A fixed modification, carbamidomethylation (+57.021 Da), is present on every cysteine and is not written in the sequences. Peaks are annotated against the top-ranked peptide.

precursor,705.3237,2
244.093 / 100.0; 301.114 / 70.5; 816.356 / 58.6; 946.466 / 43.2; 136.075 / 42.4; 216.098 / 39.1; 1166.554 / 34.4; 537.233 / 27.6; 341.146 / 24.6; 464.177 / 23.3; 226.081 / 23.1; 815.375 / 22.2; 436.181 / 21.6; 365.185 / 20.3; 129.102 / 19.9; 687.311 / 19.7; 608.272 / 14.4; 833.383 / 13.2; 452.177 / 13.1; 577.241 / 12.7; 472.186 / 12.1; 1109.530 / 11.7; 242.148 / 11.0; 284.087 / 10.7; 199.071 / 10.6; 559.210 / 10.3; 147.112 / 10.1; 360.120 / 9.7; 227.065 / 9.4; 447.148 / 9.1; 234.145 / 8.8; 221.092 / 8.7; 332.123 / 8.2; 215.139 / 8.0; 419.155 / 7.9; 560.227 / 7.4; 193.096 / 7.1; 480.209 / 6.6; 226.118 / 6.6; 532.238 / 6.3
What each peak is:
- 147.112: y1 +K
- 234.145: y2 +S
- 365.185: y3 +M
- 480.209: y4 +D
- 537.233: y5 +G
- 608.272: y6 +A
- 833.383: y8 +QP
- 946.466: y9 +L
- 1109.530: y10 +Y
- 1166.554: y11 +G
- 244.093: b2 +NE
- 301.114: b3 +G
- 464.177: b4 +Y
- 129.102: y1-H2O
- 815.375: y8-H2O
- 816.356: y8-NH3
- 226.081: b2-H2O
- 227.065: b2-NH3
- 284.087: b3-NH3
- 447.148: b4-NH3
- 687.311: b6-H2O
- 216.098: a2
- 436.181: a4
- 193.096: internal GY-CO
- 221.092: internal GY
- 226.118: internal QP
- 242.148: internal LQ
- 341.146: internal PAGD
- 472.186: internal PAGDM
- 136.075: immonium Y
Best match: NEGYLQPAGDMSK (almost certain)
Chemical formula: C59H92N16O22S
Calculated monoisotopic mass: 1408.6293 Da
Precursor error: +2.5 ppm
Share of listed intensity explained: 89%
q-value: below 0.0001
Protein match: Pleckstrin (PLEK, P08567)
Residues: 186-198
Cleavage: one end was not made by the enzyme
Order taken from the database: N1-E2, Q6-P7

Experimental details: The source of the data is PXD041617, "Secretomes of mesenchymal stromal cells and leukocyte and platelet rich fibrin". The sample comes from Homo sapiens. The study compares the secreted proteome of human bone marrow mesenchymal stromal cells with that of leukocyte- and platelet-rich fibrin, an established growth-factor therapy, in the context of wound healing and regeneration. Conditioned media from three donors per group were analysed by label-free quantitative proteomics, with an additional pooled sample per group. Recorded for this sample: material: L-PRF conditioned medium; extract: conditioned medium, 3 kDa ultrafiltration. Cleavage enzyme: trypsin. The spectra come from LTQ Orbitrap Elite, and fragmentation was by HCD.